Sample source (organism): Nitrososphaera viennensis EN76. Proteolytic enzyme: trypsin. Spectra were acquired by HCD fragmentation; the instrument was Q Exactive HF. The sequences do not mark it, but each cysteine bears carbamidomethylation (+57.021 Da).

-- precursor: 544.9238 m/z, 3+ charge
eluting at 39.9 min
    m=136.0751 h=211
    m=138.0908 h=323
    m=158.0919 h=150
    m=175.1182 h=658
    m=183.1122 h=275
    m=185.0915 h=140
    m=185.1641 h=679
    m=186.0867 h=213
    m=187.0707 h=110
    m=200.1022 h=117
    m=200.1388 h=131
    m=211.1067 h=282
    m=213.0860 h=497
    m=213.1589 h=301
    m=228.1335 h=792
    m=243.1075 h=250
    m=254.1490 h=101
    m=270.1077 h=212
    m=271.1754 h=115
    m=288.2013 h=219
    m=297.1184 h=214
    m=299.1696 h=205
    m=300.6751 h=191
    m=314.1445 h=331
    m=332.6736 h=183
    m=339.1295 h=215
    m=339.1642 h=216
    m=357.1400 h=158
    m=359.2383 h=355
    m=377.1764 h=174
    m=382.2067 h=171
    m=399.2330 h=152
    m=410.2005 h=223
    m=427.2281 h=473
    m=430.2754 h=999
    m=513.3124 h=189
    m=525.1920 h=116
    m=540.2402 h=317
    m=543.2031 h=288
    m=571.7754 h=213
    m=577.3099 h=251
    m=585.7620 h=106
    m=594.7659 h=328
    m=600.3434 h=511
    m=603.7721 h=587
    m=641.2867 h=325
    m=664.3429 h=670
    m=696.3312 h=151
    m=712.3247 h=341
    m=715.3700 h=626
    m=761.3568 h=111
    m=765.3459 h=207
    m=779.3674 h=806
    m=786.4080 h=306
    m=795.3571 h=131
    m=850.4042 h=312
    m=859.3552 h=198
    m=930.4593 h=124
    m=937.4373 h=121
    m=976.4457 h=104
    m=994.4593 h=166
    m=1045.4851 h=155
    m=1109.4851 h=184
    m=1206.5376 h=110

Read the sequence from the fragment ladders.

Precursor m/z = 544.9238, charge = 3+, neutral mass = 1631.750 Da.

Beginning at water plus a proton (19.018), read the y ions from the C-terminus:
y1 175.1182: +156.1004 = R
y2 288.2013: +113.0831 = L/I
y3 359.2383: +71.0370 = A
y4 430.2754: +71.0371 = A
y5 577.3099: +147.0345 = M(+15.99)
y6 664.3429: +87.0330 = S
y7 779.3674: +115.0245 = D
y8 850.4042: +71.0368 = A
y9 937.4373: +87.0331 = S
y10 994.4593: +57.0220 = G
y11 1109.4851: +115.0258 = D
y12 1206.5376: +97.0525 = P
MH+ - last y ion: 426.22 = a gap of unknown composition

b ladder as read from the N-terminus, with a proton (1.007) as the base:
b2 228.1335: +227.1262 = tentatively A + R, or L/I + N, or Q + V, order unknown
b3 299.1696: +71.0361 = A
b(n) 427.2281: +128.0585 = tentatively Q, or A + G, order unknown
b(n) 696.3312: +269.1031 = a gap of unknown composition

What the steps support is [gap 227.1262]A[gap 128.0585]PDGSADSM(+15.99)AALR; they leave the rest open. Mass does not tell L from I, so L stands for either.

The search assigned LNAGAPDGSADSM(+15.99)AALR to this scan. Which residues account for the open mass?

LN accounts for the 227.1262 gap (calc. 227.127).
GA accounts for the 128.0585 gap (calc. 128.059).
Total: 1631.757 Da calculated, 1631.750 Da from the precursor.

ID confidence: near certain, 99%
Annotated peaks: 175.12 -> y1; 288.20 -> y2; 359.24 -> y3; 430.28 -> y4; 577.31 -> y5; 664.34 -> y6; 332.67 -> y6^2; 779.37 -> y7; 850.40 -> y8; 937.44 -> y9; 994.46 -> y10; 1109.49 -> y11; 1206.54 -> y12; 603.77 -> y12^2; 228.13 -> b2; 299.17 -> b3; 427.23 -> b5; 696.33 -> b8; 158.09 -> y1-NH3; 513.31 -> y5-CH4SO; 600.34 -> y6-CH4SO; 300.68 -> y6-CH4SO^2; 715.37 -> y7-CH4SO; 761.36 -> y7-H2O; 786.41 -> y8-CH4SO; 930.46 -> y10-CH4SO; 976.45 -> y10-H2O; 1045.49 -> y11-CH4SO; 571.78 -> y12-CH4SO^2; 594.77 -> y12-H2O^2; 211.11 -> b2-NH3; 339.16 -> b4-NH3; 410.20 -> b5-NH3; 765.35 -> b9-H2O; 200.14 -> a2; 271.18 -> a3; 399.23 -> a5; 185.09 -> int. PD-CO; 186.09 -> int. NA; 187.07 -> int. AD; 200.10 -> int. AGA; 213.09 -> int. PD; 243.11 -> int. NAG; 270.11 -> int. PDG; 314.14 -> int. NAGA; 357.14 -> int. PDGS; 543.20 -> int. PDGSAD